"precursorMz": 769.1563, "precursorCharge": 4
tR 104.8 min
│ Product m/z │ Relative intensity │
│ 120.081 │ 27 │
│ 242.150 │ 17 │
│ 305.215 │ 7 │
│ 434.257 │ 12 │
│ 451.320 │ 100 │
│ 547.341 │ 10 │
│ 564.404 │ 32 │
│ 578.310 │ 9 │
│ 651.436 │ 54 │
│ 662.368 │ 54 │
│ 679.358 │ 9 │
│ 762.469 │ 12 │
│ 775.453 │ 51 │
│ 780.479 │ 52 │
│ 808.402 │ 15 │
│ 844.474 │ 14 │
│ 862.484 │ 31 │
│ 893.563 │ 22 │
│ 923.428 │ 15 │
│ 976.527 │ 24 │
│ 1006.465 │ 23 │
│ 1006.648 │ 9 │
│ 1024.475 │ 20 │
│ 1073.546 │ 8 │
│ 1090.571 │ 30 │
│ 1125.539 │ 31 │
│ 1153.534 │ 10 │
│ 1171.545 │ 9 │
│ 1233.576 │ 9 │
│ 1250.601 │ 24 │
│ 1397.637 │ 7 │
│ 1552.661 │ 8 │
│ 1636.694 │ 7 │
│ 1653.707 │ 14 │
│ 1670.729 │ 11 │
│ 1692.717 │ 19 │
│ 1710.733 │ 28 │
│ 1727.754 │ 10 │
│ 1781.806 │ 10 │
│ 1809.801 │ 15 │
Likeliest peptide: [TMTpro]-ELDLSNNC[Carbamidomethyl]M[Oxidation]GDTGVLQLLESLK[TMTpro] (almost certain, 99%)
PTMs: a TMTpro tag on the N-terminus, carbamidomethylation on C8, oxidation on M9 and a TMTpro tag on K22
Chemical formula: C118[13C]14H223N29[15N]4O45S2
Mass error: -0.2 ppm
Matched intensity: 76%
Bonds covered: 17 of 21
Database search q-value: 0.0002
Measured neutral mass: 3072.596 Da
Identified fragments:
| m/z | ion |
|---|---|
| 242.150 | int. LQ |
| 305.215 | whole tag |
| 434.257 | b1 |
| 451.320 | y1 |
| 547.341 | b2 |
| 564.404 | y2 |
| 651.436 | y3 |
| 662.368 | b3 |
| 762.469 | y4-H2O |
| 775.453 | b4 |
| 780.479 | y4 |
| 844.474 | b5-H2O |
| 862.484 | b5 |
| 893.563 | y5 |
| 976.527 | b6 |
| 1006.648 | y6 |
| 1073.546 | b7-NH3 |
| 1090.571 | b7 |
| 1233.576 | b8-NH3 |
| 1250.601 | b8 |
| 1397.637 | b9 |
| 1552.661 | b11-NH3 |
| 1653.707 | b12-NH3 |
| 1670.729 | b12 |
| 1710.733 | b13-NH3 |
| 1727.754 | b13 |
| 1809.801 | b14-NH3 |

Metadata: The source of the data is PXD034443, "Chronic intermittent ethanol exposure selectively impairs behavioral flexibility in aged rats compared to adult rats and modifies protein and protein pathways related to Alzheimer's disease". The biological material was derived from Rattus norvegicus. Experimental condition: material: hippocampus; time: aged (70 weeks old at start); tmt mix: ethanol gavage and water gavage rats; fraction: 4. Enzyme used for proteolysis: trypsin. The mass spectrometer was Q Exactive HF.